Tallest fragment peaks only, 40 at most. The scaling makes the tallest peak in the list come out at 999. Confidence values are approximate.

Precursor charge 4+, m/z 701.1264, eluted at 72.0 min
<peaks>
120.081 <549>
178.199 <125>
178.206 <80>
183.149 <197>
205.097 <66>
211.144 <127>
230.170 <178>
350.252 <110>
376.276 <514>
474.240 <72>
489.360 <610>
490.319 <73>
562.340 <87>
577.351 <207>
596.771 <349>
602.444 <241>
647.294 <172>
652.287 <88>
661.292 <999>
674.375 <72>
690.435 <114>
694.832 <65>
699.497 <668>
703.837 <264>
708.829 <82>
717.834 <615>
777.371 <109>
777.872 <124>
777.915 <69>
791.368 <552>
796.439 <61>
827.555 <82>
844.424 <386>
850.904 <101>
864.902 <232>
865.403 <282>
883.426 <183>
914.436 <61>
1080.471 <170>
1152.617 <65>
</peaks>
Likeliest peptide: RPQTVEGDHGDEIFFVFGAPLLK(tmt)
Confidence: 0.99
Next best: none in contention
Calculated mass: 2800.4751 Da; Precursor mass error: +0.5 ppm; Cleavages seen: 12 of 22; Stretches of unproven order: R1-D8, H9-D11, G18-A19
Peak assignments: y1 at 376.276, y2 at 489.360, y3 at 602.444, y4 at 699.497, y4^2 at 350.252, y6 at 827.555, b8 at 883.426, b11^2 at 596.771, b12^2 at 661.292, b13^2 at 717.834, b14^2 at 791.368, b15^2 at 864.902, b16^2 at 914.436, b12-18^2 at 652.287, b13-18^2 at 708.829, internal-PL-28 at 183.149, internal-FG at 205.097, internal-PL at 211.144, immonium F at 120.081, intact tag at 230.170, b15^2 M+1 at 865.403

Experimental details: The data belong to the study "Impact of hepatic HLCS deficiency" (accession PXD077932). Source organism: Mus musculus. Experimental condition: run type: fraction series; material: liver; genotype: Hlcs floxed; time: 24 h fasted; tmt mix: eGFP-injected control and iCre-injected Hlcs liver knockout; fraction: 6. The digesting enzyme was trypsin. Fragmentation by HCD; spectra measured on Orbitrap Fusion Lumos.